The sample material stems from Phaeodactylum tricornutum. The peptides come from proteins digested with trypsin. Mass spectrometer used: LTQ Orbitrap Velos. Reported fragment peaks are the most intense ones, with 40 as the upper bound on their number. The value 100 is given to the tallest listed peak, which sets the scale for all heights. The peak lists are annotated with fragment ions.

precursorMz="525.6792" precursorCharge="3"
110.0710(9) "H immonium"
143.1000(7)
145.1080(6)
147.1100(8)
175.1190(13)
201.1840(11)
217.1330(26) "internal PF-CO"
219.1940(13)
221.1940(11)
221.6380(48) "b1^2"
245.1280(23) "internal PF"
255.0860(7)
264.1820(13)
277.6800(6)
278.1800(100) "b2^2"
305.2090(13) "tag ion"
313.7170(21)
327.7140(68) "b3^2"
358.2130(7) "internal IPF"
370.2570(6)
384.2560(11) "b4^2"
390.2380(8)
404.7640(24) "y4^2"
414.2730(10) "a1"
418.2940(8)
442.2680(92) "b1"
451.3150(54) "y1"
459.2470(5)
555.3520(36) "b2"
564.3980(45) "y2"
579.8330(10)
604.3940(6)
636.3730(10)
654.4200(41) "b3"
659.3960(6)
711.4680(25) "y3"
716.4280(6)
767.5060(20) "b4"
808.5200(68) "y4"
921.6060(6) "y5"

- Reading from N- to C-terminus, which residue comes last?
  It is lysine (K).

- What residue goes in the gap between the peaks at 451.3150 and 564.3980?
  Gap 113.0830: leucine or isoleucine (L/I), residue mass 113.0841.

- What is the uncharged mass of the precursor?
  The m/z less the proton mass (1.00728), all multiplied by 3, is 1574.016 Da.

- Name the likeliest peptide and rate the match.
  (itraq8)-HIVIPFLK(itraq8) (confidence 0.99)

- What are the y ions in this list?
  y1, y2, y3, y4 and y5.